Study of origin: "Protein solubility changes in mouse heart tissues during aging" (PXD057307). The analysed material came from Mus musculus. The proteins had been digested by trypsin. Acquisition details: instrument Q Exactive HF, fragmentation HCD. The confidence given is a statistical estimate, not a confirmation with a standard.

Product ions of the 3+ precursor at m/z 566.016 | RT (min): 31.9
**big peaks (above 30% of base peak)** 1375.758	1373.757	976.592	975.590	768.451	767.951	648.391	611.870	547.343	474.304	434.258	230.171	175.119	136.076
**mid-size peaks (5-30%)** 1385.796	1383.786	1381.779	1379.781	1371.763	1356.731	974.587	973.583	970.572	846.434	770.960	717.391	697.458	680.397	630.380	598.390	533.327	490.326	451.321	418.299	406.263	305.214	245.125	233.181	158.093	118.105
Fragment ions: 175.119 -> y1 +R, 474.304 -> y4 +LVS, 717.391 -> y6 +QD, 846.434 -> y7 +E, 418.299 -> b1 +[TMTpro]-I, 490.326 -> b3++ +K[TMTpro]E, 611.870 -> b5++ +QD, 158.093 -> y1-NH3, 245.125 -> y2-NH3, 305.214 -> cleaved tag
Match: [TMTpro]-IK[TMTpro]EQDLVSR
Match confidence: very high
Alternatives: none in contention
PTMs: a TMTpro tag on the N-terminus and a TMTpro tag on K2
Share of listed intensity explained: 24%
Bonds covered: 5 of 8
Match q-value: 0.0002
Protein: Titin (Ttn, A2ASS6)
Position in protein: 621-629
Species: Mus musculus
Neutral mass: 1695.026 Da